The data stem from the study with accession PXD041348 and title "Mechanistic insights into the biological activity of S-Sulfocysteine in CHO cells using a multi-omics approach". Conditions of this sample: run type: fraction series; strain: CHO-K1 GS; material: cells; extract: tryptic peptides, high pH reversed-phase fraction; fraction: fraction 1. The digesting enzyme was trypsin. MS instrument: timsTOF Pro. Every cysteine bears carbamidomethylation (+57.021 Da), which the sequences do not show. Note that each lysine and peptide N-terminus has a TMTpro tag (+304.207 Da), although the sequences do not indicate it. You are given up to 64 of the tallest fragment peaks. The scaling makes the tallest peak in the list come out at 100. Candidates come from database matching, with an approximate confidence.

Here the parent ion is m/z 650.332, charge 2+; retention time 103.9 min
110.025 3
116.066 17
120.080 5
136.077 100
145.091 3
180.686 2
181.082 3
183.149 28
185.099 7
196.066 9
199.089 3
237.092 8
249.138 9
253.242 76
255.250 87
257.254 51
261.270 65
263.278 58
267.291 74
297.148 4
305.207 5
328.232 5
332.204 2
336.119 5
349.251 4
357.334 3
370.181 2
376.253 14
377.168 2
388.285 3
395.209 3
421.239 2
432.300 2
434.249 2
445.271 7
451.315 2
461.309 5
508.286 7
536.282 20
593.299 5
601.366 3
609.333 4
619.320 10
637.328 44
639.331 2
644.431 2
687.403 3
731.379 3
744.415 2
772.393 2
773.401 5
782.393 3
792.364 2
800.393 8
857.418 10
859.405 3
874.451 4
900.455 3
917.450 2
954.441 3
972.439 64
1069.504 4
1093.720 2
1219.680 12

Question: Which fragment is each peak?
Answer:
mz,ion
376.253,b1 +A
536.282,b2 +C
637.328,b3 +T
800.393,b4 +Y
857.418,b5 +G
972.439,b6 +D
1069.504,b7 +P
619.320,b3-18
782.393,b4-18
954.441,b6-18
508.286,a2
609.333,a3
772.393,a4
336.119,internal YGD
136.077,Imm-Y

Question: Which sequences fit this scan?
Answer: ACTYGDPIV
Est. probability: 0.99

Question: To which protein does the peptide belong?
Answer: Cathepsin Z (ctsz, Q9EPP7), residues 298 to 306.

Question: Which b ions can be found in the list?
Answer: b1, b2, b3, b4, b5, b6 and b7.